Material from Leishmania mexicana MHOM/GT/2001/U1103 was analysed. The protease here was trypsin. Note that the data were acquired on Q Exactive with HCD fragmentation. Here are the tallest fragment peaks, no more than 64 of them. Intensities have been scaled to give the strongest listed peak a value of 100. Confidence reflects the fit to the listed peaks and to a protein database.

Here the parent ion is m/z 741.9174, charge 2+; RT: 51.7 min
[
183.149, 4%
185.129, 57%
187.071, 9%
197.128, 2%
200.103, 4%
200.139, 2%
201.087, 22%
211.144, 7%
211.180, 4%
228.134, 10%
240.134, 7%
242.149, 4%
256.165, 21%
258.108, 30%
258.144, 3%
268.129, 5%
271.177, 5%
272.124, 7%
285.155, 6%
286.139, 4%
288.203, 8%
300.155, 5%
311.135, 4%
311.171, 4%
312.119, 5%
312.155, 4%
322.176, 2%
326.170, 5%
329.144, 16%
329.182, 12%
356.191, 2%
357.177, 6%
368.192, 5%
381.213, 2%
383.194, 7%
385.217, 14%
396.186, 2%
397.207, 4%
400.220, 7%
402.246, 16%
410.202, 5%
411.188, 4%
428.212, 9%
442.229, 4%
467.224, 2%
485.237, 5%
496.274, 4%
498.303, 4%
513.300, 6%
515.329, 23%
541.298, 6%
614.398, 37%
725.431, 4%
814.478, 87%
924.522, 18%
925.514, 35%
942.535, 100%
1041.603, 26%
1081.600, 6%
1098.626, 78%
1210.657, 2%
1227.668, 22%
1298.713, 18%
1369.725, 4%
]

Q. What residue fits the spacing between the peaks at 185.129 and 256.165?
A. Gap of 71.036 observed, consistent with residue mass 71.037 for alanine (A).

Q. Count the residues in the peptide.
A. Number of residues: 14.

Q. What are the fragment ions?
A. {"942.535": "y8+", "814.478": "y7+", "1098.626": "y10+", "185.129": "b2+", "614.398": "y5+", "925.514": "y8-NH3+", "258.108": "int. AEG", "1041.603": "y9+", "515.329": "y4+", "201.087": "int. AE", "1227.668": "y11+", "256.165": "b3+", "1298.713": "y12+", "924.522": "y8-H2O+", "329.144": "int. QAE", "402.246": "y3+", "385.217": "y3-NH3+", "228.134": "int. VQ", "428.212": "int. VQAE", "187.071": "int. EG", "288.203": "y2+", "272.124": "int. AAE", "357.177": "int. AEGV", "513.300": "a6+", "285.155": "int. GVQ", "541.298": "b6+", "268.129": "int. EGV-H2O", "300.155": "int. AEV", "271.177": "y2-NH3+", "442.229": "b5+", "200.103": "int. QA", "725.431": "y6-H2O+", "286.139": "int. EGV", "498.303": "y4-NH3+", "311.135": "int. QAE-H2O", "356.191": "int. GVQA", "200.139": "int. VQ-CO"}

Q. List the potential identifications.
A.
* LAAEGVQAEVINLR - 99%

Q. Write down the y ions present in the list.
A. y2, y3, y4, y5, y7, y8, y9, y10, y11 and y12.

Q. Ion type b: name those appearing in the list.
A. b2, b3, b5 and b6.